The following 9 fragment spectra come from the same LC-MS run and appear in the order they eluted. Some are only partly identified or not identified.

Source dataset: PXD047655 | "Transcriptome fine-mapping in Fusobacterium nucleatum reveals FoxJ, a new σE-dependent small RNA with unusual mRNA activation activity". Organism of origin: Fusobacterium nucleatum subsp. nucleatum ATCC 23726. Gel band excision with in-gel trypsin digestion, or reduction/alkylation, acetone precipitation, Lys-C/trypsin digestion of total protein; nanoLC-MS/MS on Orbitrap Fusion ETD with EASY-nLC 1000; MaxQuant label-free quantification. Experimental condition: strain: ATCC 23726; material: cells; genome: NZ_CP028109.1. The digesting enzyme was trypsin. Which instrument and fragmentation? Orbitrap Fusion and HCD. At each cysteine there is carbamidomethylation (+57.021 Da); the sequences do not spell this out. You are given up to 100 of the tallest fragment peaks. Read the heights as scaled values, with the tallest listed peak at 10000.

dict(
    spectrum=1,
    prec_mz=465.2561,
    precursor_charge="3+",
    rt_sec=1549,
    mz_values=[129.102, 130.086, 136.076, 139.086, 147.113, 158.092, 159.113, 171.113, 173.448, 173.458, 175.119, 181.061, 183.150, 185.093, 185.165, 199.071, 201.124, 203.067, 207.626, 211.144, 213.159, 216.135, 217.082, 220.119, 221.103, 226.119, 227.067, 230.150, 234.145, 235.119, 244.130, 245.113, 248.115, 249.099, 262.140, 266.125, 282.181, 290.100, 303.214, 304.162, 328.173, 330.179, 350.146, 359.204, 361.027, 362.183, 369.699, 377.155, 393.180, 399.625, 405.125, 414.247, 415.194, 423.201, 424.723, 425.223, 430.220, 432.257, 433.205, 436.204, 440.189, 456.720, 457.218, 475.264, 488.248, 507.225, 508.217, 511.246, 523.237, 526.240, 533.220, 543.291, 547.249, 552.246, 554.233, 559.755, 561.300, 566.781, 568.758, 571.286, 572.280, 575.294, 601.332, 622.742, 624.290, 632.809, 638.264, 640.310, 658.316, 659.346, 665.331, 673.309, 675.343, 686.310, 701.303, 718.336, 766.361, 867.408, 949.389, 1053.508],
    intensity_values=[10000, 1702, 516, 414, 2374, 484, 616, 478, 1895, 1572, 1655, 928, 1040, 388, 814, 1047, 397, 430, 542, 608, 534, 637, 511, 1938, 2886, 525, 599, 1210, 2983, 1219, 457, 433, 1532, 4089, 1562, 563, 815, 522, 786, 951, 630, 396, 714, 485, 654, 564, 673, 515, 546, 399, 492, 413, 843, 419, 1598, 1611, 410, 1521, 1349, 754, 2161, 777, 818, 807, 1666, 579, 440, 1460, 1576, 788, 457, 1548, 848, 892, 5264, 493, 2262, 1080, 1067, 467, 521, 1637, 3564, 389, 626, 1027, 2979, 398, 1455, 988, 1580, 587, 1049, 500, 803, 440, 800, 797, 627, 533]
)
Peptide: KVISVTKN[+0.9840]SSDSK, 0.99
PTMs: deamidation on N8
Molecular formula: C58H104N16O23
Calculated monoisotopic mass: 1392.7460 Da
Protein match: DNA polymerase III, beta subunit (dnaN, D5RAM5)
Neutral mass: 1392.746 Da
Fragment assignments:
ion	m/z
y1-H2O	129.102
y1-NH3	130.086
y1	147.113
b2-NH3	211.144
y2-H2O	216.135
y2	234.145
y4	436.204
y5	523.237
y6	638.264
y7	766.361
y8	867.408
y10	1053.508

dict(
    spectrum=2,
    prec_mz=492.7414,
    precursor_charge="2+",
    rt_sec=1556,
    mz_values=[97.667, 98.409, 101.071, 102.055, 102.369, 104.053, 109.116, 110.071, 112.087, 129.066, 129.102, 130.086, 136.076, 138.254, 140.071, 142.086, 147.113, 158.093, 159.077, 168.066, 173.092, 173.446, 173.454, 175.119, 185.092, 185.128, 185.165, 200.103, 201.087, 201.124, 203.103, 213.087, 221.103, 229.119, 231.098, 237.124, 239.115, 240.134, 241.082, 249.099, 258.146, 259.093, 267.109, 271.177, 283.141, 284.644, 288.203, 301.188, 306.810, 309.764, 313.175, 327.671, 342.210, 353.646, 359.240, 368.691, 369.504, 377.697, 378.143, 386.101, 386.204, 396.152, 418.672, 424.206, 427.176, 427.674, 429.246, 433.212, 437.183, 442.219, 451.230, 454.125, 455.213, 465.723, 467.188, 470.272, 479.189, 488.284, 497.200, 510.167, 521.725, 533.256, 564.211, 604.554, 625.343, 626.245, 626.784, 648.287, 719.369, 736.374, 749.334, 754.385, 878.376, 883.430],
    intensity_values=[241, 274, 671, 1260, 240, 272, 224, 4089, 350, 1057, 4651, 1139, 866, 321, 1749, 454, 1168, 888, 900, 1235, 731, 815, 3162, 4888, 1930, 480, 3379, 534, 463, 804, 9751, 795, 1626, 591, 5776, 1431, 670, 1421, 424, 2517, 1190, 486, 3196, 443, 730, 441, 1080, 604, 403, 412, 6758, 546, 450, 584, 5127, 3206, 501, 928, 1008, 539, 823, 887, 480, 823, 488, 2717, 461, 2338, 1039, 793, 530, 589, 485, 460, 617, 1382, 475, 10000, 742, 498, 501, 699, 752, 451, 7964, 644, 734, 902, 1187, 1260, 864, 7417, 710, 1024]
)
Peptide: TEEHEALR, 0.99
PTMs: none
Molecular formula: C40H65N13O16
Calculated monoisotopic mass: 983.4672 Da
Protein match: Rubredoxin (bcd, D5RDA0)
Neutral mass: 983.468 Da
Fragment assignments:
ion	m/z
imm E	102.055
imm H	110.071
imm R-NH3	112.087
y1-NH3	158.093
internal EA-CO	173.092
y1	175.119
internal AL	185.128
internal EA	201.087
a2	203.103
b2-H2O	213.087
b2	231.098
internal EH-CO	239.115
internal EE-H2O	241.082
internal EH-H2O	249.099
internal EE	259.093
internal EH	267.109
y2-NH3	271.177
y2	288.203
y5 2+	313.175
y3-NH3	342.210
y3	359.240
y6-H2O 2+	368.691
y6 2+	377.697
internal EEH-H2O	378.143
internal EEH	396.152
y7-H2O 2+	433.212
y7 2+	442.219
internal HEAL	451.230
internal EHEA	467.188
y4-H2O	470.272
b4-H2O	479.189
y4	488.284
b4	497.200
y5	625.343
b5	626.245
y6-H2O	736.374
y6	754.385
y7	883.430

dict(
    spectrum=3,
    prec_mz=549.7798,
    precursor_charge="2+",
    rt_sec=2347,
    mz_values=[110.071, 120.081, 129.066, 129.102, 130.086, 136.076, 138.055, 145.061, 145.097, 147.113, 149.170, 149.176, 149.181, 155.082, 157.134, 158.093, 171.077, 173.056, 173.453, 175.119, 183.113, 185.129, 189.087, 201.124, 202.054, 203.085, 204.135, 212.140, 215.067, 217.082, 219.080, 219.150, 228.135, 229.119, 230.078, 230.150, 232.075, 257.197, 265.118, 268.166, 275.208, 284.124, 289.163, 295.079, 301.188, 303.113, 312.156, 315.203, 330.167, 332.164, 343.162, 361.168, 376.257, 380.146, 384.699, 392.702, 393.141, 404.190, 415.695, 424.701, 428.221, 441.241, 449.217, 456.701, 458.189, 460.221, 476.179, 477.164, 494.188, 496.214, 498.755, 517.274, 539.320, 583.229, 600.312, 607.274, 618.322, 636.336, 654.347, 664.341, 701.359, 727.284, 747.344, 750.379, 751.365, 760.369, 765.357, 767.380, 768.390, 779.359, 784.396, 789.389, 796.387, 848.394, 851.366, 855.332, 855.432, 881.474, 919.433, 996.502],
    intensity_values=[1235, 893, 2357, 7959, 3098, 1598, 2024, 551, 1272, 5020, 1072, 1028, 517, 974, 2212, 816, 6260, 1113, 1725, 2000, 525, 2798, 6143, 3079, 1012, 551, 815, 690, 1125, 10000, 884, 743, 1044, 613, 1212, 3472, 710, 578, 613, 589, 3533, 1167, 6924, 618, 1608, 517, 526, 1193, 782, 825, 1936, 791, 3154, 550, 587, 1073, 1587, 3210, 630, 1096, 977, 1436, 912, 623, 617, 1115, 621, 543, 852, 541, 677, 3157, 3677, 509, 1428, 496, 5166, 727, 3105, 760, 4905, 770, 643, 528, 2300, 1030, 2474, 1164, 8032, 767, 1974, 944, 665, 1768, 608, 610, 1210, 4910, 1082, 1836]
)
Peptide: TDLNDYTKK with an M+1 precursor, 0.99
PTMs: none
Molecular formula: C47H76N12O18
Calculated monoisotopic mass: 1096.5401 Da
Protein match: Hep/Hag repeat protein (HMPREF0397_0351, D5RAW6)
Neutral mass: 1097.545 Da (M+1 peak)
Fragment assignments:
ion	m/z
y1-H2O	129.102
y1-NH3	130.086
imm Y	136.076
y1	147.113
a2	189.087
b2	217.082
y2-H2O	257.197
y2	275.208
b3-H2O	312.156
b3	330.167
internal DLN	343.162
y3	376.257
internal DYT	380.146
y6 2+	384.699
internal NDY	393.141
y7 2+	441.241
internal DLND	458.189
internal NDYT	494.188
y8 2+	498.755
y4	539.320
y5-H2O	636.336
y5	654.347
y6-H2O	750.379
y6-NH3	751.365
y6	768.390
y7	881.474
y8	996.502

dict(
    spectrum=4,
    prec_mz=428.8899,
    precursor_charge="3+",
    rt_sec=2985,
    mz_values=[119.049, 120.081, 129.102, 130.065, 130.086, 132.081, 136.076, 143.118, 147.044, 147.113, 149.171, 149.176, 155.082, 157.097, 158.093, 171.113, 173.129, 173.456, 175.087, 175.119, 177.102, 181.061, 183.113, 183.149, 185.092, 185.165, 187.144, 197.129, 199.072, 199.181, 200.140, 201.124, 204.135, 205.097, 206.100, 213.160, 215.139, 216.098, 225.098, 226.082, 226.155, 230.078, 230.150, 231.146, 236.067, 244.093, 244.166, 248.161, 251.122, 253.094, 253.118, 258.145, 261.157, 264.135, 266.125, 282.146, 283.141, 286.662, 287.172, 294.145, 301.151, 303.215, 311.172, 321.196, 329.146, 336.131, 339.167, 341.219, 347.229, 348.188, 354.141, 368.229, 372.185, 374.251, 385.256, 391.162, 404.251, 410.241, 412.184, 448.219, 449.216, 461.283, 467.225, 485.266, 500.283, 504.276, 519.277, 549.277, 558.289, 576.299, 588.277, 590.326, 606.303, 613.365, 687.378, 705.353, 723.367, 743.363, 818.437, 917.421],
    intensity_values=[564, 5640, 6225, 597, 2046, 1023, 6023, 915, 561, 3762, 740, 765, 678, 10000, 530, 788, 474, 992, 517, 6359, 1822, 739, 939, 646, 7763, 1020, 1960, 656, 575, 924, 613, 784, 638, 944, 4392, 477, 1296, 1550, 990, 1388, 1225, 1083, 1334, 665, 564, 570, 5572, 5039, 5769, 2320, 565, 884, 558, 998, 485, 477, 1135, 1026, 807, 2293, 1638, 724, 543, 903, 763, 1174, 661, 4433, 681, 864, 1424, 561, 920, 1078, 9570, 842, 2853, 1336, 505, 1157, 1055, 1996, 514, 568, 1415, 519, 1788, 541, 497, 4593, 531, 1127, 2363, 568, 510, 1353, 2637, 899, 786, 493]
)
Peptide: DHTLLDESAKR, 0.90
PTMs: none
Molecular formula: C53H89N17O20
Calculated monoisotopic mass: 1283.6470 Da
Protein match: Small ribosomal subunit protein uS10 (rpsJ, Q8RIF4)
Neutral mass: 1283.648 Da
Fragment assignments:
ion	m/z
y1-NH3	158.093
y1	175.119
a2	225.098
y4 2+	231.146
b2	253.094
y5-H2O 2+	286.662
y2	303.215
b3-H2O	336.131
b6-H2O 2+	339.167
b3	354.141
y3	374.251
b4-H2O	449.216
y4	461.283
b4	467.225
y5	590.326
y6	705.353
y7	818.437

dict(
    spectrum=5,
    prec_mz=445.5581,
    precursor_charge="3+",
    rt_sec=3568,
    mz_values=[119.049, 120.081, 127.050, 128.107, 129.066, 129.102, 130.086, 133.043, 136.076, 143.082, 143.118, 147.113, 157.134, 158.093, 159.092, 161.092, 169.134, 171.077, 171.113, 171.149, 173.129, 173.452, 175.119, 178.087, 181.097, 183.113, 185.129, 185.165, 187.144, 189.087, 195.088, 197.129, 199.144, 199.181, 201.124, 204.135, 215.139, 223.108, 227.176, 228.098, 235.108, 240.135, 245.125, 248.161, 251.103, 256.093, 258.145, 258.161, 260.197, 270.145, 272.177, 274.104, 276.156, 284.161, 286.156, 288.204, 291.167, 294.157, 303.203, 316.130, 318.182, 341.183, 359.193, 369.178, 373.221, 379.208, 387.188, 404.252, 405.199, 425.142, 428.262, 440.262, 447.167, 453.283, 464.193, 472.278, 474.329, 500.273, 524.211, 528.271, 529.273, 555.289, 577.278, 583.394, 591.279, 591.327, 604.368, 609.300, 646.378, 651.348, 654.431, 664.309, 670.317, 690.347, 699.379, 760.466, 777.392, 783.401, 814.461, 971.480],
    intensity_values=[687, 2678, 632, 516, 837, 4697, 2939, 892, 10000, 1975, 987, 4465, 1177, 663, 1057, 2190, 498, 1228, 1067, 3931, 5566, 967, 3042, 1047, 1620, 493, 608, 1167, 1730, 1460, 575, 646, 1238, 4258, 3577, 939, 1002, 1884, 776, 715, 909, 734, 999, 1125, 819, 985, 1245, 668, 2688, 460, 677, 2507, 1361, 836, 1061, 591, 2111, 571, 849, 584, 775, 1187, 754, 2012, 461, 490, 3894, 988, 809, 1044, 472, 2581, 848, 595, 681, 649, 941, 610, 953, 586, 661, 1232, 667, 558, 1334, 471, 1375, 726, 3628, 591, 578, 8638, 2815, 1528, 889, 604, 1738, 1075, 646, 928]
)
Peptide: YSISTLN[+0.9840]DHGVK, 0.98
PTMs: deamidation on N7
Molecular formula: C58H91N15O21
Calculated monoisotopic mass: 1333.6514 Da
Protein match: D-galactose/methyl-galactoside binding periplasmic protein MglB (mglB, D5RD12)
Neutral mass: 1333.652 Da
Fragment assignments:
ion	m/z
y1-H2O	129.102
y1-NH3	130.086
imm Y	136.076
y1	147.113
a2	223.108
b2	251.103
y3	303.203
y4	440.262
y5	555.289
y6	670.317
y7	783.401
y9	971.480

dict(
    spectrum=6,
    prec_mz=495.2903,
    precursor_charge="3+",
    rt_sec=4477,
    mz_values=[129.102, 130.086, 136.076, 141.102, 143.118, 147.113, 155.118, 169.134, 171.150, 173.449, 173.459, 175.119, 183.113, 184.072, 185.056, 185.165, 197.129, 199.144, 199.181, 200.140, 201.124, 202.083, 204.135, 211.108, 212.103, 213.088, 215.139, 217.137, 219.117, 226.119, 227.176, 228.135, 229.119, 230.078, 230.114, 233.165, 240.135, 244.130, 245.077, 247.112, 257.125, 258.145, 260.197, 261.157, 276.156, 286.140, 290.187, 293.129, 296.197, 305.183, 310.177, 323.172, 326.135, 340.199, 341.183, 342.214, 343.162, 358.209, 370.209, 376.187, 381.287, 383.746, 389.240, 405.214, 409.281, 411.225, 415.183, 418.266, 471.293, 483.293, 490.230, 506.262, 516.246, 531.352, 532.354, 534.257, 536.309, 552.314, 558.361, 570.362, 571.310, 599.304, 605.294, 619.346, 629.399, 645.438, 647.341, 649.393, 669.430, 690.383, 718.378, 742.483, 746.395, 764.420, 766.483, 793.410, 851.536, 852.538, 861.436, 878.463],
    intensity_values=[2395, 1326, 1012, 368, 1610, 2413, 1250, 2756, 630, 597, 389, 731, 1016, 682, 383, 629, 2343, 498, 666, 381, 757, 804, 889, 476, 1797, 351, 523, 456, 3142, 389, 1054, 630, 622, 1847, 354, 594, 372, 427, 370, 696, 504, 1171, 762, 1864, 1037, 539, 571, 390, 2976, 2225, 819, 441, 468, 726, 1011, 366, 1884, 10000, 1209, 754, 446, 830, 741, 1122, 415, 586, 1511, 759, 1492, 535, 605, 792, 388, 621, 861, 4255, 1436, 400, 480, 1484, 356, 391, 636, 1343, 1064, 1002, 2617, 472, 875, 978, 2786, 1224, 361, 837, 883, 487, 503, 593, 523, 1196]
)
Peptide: FK[+14.0157]DEIAPVVIPNK, 0.85; else anything else, 0.15
PTMs: methylation on K2
Molecular formula: C70H114N16O19
Calculated monoisotopic mass: 1482.8446 Da
Protein match: Acetyl-CoA C-acetyltransferase (atoB, D5RE94)
Neutral mass: 1482.849 Da
Fragment assignments:
ion	m/z
y1-H2O	129.102
y1-NH3	130.086
y1	147.113
y2-NH3	244.130
y2	261.157
b2	290.187
internal PVV	296.197
y3-H2O	340.199
y3-NH3	341.183
y3	358.209
y7 2+	383.746
b3	405.214
internal PVVI	409.281
internal EIAP	411.225
y4	471.293
a4	506.262
b4-H2O	516.246
b4	534.257
y5	570.362
a5	619.346
b5	647.341
y6	669.430
a6	690.383
b6	718.378
y7	766.483

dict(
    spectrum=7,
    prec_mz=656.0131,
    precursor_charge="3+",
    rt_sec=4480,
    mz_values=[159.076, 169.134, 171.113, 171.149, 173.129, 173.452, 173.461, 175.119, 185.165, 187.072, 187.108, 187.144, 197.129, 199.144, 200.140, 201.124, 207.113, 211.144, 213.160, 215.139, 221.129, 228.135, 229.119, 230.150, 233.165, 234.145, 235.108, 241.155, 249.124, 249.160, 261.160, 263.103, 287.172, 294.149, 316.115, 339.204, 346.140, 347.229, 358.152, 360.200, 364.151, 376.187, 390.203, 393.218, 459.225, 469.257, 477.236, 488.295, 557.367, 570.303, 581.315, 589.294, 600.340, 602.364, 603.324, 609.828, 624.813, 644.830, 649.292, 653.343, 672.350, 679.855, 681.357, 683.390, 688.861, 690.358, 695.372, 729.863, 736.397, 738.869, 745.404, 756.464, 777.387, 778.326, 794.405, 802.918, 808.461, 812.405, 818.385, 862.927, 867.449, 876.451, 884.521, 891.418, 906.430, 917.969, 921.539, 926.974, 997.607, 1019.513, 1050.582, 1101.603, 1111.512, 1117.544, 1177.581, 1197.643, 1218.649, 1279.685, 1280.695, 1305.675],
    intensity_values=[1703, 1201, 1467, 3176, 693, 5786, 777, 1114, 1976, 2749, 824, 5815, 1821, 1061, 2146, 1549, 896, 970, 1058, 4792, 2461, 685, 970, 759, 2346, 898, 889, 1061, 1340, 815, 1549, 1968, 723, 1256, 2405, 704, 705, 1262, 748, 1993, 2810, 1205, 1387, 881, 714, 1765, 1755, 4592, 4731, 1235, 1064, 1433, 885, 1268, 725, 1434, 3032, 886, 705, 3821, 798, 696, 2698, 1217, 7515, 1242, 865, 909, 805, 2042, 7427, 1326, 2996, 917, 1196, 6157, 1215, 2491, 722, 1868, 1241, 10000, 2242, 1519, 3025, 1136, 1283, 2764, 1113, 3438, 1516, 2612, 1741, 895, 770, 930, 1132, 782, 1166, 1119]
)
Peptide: none found
Neutral mass: 1965.017 Da

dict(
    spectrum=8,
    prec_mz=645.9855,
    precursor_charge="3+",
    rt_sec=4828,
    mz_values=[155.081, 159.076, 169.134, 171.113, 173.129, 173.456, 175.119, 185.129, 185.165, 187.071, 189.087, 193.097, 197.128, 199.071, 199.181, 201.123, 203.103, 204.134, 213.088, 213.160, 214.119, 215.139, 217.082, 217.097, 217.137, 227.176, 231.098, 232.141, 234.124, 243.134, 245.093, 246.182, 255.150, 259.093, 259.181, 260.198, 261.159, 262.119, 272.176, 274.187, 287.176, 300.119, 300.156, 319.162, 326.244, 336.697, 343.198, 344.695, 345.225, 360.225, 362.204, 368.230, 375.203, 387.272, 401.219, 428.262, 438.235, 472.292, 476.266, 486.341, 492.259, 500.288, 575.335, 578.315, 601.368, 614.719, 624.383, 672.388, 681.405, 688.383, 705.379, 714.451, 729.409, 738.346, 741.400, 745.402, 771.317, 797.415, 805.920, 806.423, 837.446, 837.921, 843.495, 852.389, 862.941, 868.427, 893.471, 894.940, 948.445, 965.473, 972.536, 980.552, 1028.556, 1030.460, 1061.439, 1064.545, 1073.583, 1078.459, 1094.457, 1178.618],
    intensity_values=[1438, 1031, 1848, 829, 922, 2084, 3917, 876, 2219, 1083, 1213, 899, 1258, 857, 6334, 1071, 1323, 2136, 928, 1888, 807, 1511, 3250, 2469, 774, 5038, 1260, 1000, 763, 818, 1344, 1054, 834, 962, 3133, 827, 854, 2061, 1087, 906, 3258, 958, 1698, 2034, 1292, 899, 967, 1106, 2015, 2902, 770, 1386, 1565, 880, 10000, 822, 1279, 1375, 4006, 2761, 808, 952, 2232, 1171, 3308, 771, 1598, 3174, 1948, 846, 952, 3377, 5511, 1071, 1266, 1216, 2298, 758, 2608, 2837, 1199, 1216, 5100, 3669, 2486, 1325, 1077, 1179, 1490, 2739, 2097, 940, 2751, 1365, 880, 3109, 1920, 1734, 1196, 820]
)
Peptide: FNEM[+15.9949]VRN[+0.9840]GEIGPVMLGR, 0.95
PTMs: oxidation on M4 and deamidation on N7
Molecular formula: C82H134N24O26S2
Calculated monoisotopic mass: 1934.9343 Da
Protein match: Urocanate hydratase (hutU, D5RDU2)
Neutral mass: 1934.935 Da
Fragment assignments:
ion	m/z
y1	175.119
y2	232.141
a2	234.124
b2-NH3	245.093
b2	262.119
y6 2+	336.697
y3	345.225
y4	476.266
y5	575.335
y6	672.388
y7	729.409
y15-CH4SO 2+	805.920
y15-CH4SO 2+ isotope	806.423
y15 2+	837.921
y16-CH4SO 2+	862.941
y16 2+	894.940
y10	1028.556
b9-CH4SO	1030.460
b9	1094.457

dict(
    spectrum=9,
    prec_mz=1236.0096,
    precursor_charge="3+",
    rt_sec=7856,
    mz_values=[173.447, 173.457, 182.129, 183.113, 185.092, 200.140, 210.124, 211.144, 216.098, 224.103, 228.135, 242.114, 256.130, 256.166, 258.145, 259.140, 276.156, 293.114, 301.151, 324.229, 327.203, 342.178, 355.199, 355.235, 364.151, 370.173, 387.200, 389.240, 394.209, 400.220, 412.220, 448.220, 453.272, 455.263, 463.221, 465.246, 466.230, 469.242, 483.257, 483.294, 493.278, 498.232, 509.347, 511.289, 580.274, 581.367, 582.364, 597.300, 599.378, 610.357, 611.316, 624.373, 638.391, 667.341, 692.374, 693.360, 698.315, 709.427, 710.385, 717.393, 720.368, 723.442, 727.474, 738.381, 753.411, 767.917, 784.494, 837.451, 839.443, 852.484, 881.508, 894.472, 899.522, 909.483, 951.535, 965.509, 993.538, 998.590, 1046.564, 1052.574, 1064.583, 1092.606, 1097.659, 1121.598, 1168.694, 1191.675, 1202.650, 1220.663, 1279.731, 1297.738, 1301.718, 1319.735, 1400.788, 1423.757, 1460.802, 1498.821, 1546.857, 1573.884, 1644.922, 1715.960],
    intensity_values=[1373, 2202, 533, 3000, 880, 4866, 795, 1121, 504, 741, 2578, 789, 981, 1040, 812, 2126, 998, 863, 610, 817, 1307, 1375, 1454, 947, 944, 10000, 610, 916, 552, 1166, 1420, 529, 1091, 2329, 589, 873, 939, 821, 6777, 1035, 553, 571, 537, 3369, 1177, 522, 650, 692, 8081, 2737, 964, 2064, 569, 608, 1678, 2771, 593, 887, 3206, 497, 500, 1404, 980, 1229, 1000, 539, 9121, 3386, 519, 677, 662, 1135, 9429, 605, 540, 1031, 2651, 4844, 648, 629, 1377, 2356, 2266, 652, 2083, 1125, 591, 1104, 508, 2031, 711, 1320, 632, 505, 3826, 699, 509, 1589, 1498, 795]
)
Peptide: QVPSGQLPSAVGVVVQNTGTAAAIYEAVVN[+0.9840]GKPLIEK, 0.99
PTMs: deamidation on N30
Molecular formula: C165H273N43O53
Calculated monoisotopic mass: 3704.9989 Da
Protein match: Ion-translocating oxidoreductase complex subunit C (rnfC, D5RF80)
Neutral mass: 3705.007 Da
Fragment assignments:
ion	m/z
internal PS	185.092
a2	200.140
b2-H2O	210.124
internal LP	211.144
internal NT	216.098
internal PSG-H2O	224.103
b2	228.135
internal PSG	242.114
internal PSA	256.130
internal VGV	256.166
y2-H2O	258.145
y2	276.156
internal YE	293.114
internal N[+0.9840]GK	301.151
internal PLI	324.229
internal VVQ	327.203
internal VQN	342.178
internal PSAV	355.199
y6-H2O 2+	355.235
internal YEA	364.151
internal PSGQ	370.173
y3	389.240
b4-H2O	394.209
internal VN[+0.9840]GK	400.220
b4	412.220
internal PLIE	453.272
internal YEAV	463.221
b5	469.242
internal PSGQL	483.257
internal PSAVGV	511.289
b6-NH3	580.274
y5-H2O	581.367
b6	597.300
y5	599.378
b7-H2O	692.374
b7-NH3	693.360
b7	710.385
y6	727.474
y7	784.494
y8-H2O	881.508
b9	894.472
y8	899.522
b10	965.509
y9	998.590
b11-H2O	1046.564
b11	1064.583
y10	1097.659
b12	1121.598
y11	1168.694
b13-H2O	1202.650
b13	1220.663
y12-H2O	1279.731
y12	1297.738
b14-H2O	1301.718
b14	1319.735
b15-H2O	1400.788
y13	1460.802
y30 2+	1498.821
b16	1546.857
y14	1573.884
y15	1644.922
y16	1715.960